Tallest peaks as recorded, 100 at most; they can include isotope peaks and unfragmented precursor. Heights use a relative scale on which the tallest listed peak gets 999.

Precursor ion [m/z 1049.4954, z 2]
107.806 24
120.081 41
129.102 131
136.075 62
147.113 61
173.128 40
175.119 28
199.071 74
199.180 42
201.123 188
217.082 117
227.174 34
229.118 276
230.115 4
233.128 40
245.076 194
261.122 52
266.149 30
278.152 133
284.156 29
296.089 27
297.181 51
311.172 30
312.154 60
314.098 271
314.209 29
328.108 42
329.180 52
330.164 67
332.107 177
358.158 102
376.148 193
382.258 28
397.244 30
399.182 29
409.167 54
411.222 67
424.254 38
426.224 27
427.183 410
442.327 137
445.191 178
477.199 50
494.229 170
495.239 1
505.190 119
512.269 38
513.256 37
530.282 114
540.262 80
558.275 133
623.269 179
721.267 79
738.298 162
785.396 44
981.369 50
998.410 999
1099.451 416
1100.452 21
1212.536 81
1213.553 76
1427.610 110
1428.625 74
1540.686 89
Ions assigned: y1-18 (129.10); immonium Y (136.08); y1 (147.11); int ES-18 (199.07); int LL-28 (199.18); a2 (201.12); int ES (217.08); int LL (227.17); b2 (229.12); int DE (245.08); y2-17 (261.12); y2 (278.15); int LNT-18 (311.17); int DES-18 (314.10); int SLL (314.21); int LNT (329.18); a3 (330.16); int DES (332.11); b3 (358.16); int PYD (376.15); b4-18 (427.18); b4 (445.19); y4-17 (477.20); y4 (494.23); int PYDE (505.19); a5 (530.28); b5-18 (540.26); b5 (558.28); y5 (623.27); y6-17 (721.27); y6 (738.30); b7 (785.40); y8-17 (981.37); y8 (998.41); y9 (1099.45); y9 iso1 (1100.45); y10 (1212.54); y12 (1427.61); y12 iso1 (1428.63); y13 (1540.69)
Ranking:
1) IDESLLNTITPYDESEMK, 99%
Mods: none; Formula: C90H144N20O35S; Calculated monoisotopic mass: 2096.9824 Da; Error: -2.9 ppm; Share of listed intensity explained: 86%; Backbone bonds with an ion: 14 of 17; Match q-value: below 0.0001

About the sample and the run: Sample details: material: cell pellet. Digestion: trypsin. These spectra were measured on Q Exactive.